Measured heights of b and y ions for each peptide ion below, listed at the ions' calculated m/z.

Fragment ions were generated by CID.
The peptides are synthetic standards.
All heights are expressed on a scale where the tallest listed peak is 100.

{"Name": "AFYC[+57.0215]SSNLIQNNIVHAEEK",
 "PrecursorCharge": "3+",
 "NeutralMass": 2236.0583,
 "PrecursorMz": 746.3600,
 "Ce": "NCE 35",
 "peak_mz": [219.113,238.621,276.155,307.151,382.176,405.198,413.227,476.235,527.270,542.207,591.299,613.294,629.239,647.841,704.383,712.362,716.271,761.405,804.921,825.446,830.314,848.437,881.422,916.941,928.452,939.489,943.398,981.462,1009.984,1045.984,1053.532,1056.482,1083.518,1181.591,1184.541,1294.675,1412.626,1525.710],
 "RelativeIntensity": [2,1,1,1,4,1,1,1,1,3,3,2,1,7,3,2,2,4,15,1,1,52,1,1,62,1,1,2,100,1,1,1,1,1,1,1,1,1],
 "ann": ["b2","y4^2","y2","y5^2","b3","y3","y7^2","y4","y9^2","b4","y10^2","y5","b5","y11^2","y12^2","y6","b6","y13^2","y14^2","y7","b7","y15^2","b15^2","b16^2","y16^2","y8","b8","b17^2","y17^2","b18^2","y9","b9","y18^2","y10","b10","y11","b12","b13"]}

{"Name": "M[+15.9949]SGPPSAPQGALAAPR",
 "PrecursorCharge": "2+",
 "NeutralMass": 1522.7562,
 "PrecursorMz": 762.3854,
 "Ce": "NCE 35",
 "peak_mz": [235.075,272.172,292.096,343.209,389.149,392.227,414.246,440.754,476.272,486.202,527.330,568.315,573.234,598.367,616.841,644.271,645.352,655.389,688.868,741.324,783.447,869.382,880.500,926.404,951.537,997.441,1038.569,1110.525,1135.622,1181.562,1232.675,1252.599,1289.696,1349.652,1376.728],
 "RelativeIntensity": [2,15,2,14,1,1,11,1,1,1,13,1,4,3,83,27,52,7,2,1,2,3,100,1,18,8,4,10,13,16,12,27,2,1,1],
 "ann": ["b2","y2","b3","y3","b4","y8^2","y4","y9^2","y10^2","b5","y5","y12^2","b6","y6","y13^2","b7","y14^2","y7","y15^2","b8","y8","b9","y9","b10","y10","b11","y11","b12","y12","b13","y13","b14","y14","b15","y15"]}

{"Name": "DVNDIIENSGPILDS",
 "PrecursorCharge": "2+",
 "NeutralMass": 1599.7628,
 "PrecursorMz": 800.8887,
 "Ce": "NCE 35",
 "peak_mz": [329.146,334.161,444.173,447.245,544.298,557.257,601.319,670.341,688.351,802.394,913.426,931.437,1000.458,1044.521,1057.480,1154.532,1157.605,1267.616,1272.632,1380.701,1386.675,1485.743],
 "RelativeIntensity": [4,8,13,3,9,41,37,77,19,1,16,100,35,50,7,3,3,26,2,10,1,1],
 "ann": ["b3","y3","b4","y4","y5","b5","y6","b6","y7","y8","b8","y9","b9","y10","b10","b11","y11","b12","y12","b13","y13","y14"]}

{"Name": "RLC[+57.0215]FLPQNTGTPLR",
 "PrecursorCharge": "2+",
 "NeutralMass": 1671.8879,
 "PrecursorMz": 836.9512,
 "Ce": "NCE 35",
 "peak_mz": [270.192,288.203,379.711,385.256,430.223,458.247,486.303,492.267,515.269,543.325,548.809,565.792,577.292,594.303,622.343,644.373,644.827,690.376,693.353,749.895,758.416,758.901,787.428,886.474,915.487,983.527,1029.530,1096.611,1130.578,1187.599,1243.679,1288.647,1385.699,1403.710,1498.783,1516.794],
 "RelativeIntensity": [2,1,1,17,4,2,5,2,1,12,2,4,18,2,2,14,14,77,2,3,14,14,6,4,22,100,19,28,11,11,26,59,4,23,28,35],
 "ann": ["b2","y2","y7^2","y3","b3","b7^2","y4","y9^2","b8^2","y5","y10^2","b9^2","b4","b10^2","y11^2","y6","b11^2","b5","b12^2","b13^2","y7","y13^2","b6","y8","b7","y9","b8","y10","b9","b10","y11","b11","b12","y12","b13","y13"]}

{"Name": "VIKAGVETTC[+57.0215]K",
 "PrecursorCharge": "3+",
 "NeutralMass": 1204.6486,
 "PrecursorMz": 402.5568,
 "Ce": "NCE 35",
 "peak_mz": [147.113,171.131,204.599,213.160,235.160,255.123,284.694,307.143,319.644,341.255,349.216,369.179,397.689,408.191,412.292,433.208,450.263,469.313,497.255,509.239,530.279,553.797,568.382,638.281,697.424,737.350,794.371,798.472,865.408,899.520],
 "RelativeIntensity": [1,1,1,20,1,5,6,2,3,1,15,1,1,4,1,2,1,1,100,32,1,62,8,6,3,1,1,1,1,1],
 "ann": ["y1","b3^2","y3^2","b2","b5^2","y4^2","b6^2","y2","y5^2","b3","b7^2","y6^2","y7^2","y3","b4","y8^2","b9^2","b5","y9^2","y4","b10^2","y10^2","b6","y5","b7","y6","y7","b8","y8","b9"]}

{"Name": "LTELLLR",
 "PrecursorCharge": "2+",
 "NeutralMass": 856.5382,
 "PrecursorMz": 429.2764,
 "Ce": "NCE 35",
 "peak_mz": [175.119,215.139,257.689,288.203,322.211,344.182,372.734,401.287,457.266,514.371,570.350,643.414,683.434,744.461],
 "RelativeIntensity": [6,36,1,18,2,7,4,21,8,25,9,100,4,13],
 "ann": ["y1","b2","y4^2","y2","y5^2","b3","y6^2","y3","b4","y4","b5","y5","b6","y6"]}

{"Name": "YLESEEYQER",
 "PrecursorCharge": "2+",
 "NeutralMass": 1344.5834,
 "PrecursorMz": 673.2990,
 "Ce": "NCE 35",
 "peak_mz": [277.155,304.162,406.197,427.188,432.220,470.704,493.229,595.283,622.272,724.326,751.314,853.369,914.378,940.401,1042.436,1069.443,1171.479,1182.527],
 "RelativeIntensity": [35,10,18,1,22,1,8,39,13,51,12,26,7,79,6,100,5,3],
 "ann": ["b2","y2","b3","y6^2","y3","y7^2","b4","y4","b5","y5","b6","y6","b7","y7","b8","y8","b9","y9"]}

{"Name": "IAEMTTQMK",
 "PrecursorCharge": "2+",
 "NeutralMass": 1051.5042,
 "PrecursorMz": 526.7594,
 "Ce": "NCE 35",
 "peak_mz": [185.128,254.133,278.153,304.657,314.171,370.177,406.212,434.699,445.212,470.217,507.260,546.259,608.307,647.307,739.348,775.365,868.390,906.406,939.427],
 "RelativeIntensity": [31,1,9,2,21,2,10,17,12,10,22,5,38,5,41,9,100,21,17],
 "ann": ["b2","y4^2","y2","y5^2","b3","y6^2","y3","y7^2","b4","y8^2","y4","b5","y5","b6","y6","b7","y7","b8","y8"]}

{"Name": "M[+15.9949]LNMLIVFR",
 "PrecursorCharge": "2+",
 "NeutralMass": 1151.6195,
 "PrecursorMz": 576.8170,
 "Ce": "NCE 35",
 "peak_mz": [175.119,261.127,322.187,324.216,375.170,389.736,421.256,446.757,503.299,506.210,534.340,619.294,647.424,732.378,778.464,831.447,892.507,978.515,1005.591],
 "RelativeIntensity": [12,37,70,3,27,4,100,13,11,36,88,28,47,38,50,30,98,12,12],
 "ann": ["y1","b2","y2","y5^2","b3","y6^2","y3","y7^2","y8^2","b4","y4","b5","y5","b6","y6","b7","y7","b8","y8"]}

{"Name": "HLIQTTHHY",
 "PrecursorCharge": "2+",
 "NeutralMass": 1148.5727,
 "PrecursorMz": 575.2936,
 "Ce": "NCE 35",
 "peak_mz": [182.081,251.150,279.127,297.174,319.140,329.651,364.234,393.680,416.227,450.222,456.199,484.757,492.293,506.764,557.247,593.341,658.294,694.388,786.353,831.447,899.437,968.506,1012.521],
 "RelativeIntensity": [1,63,1,1,29,1,12,2,2,1,8,64,8,13,22,3,14,4,18,36,100,2,13],
 "ann": ["y1","b2","y4^2","b5^2","y2","y5^2","b3","y6^2","b7^2","y7^2","y3","b8^2","b4","y8^2","y4","b5","y5","b6","y6","b7","y7","b8","y8"]}

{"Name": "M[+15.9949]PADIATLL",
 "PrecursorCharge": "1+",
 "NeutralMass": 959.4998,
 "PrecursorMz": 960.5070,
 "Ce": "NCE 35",
 "peak_mz": [316.133,346.234,417.271,431.159,530.355,544.244,615.281,645.382,716.328,716.419,813.472,829.412],
 "RelativeIntensity": [1,1,1,6,4,14,23,4,25,25,2,100],
 "ann": ["b3","y3","y4","b4","y5","b5","b6","y6","b7","y7","y8","b8"]}

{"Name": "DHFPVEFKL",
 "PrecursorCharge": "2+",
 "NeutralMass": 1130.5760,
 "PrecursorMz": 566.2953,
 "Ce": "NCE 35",
 "peak_mz": [249.111,253.093,260.197,268.658,318.192,363.166,400.162,407.265,436.701,440.252,497.214,500.748,536.308,596.283,635.376,725.325,732.429,872.394,879.497,1000.489,1016.556],
 "RelativeIntensity": [1,31,10,1,1,1,33,39,1,1,1,53,10,6,2,35,100,40,56,5,1],
 "ann": ["b4^2","b2","y2","y4^2","y5^2","b6^2","b3","y3","b7^2","y7^2","b4","b8^2","y4","b5","y5","b6","y6","b7","y7","b8","y8"]}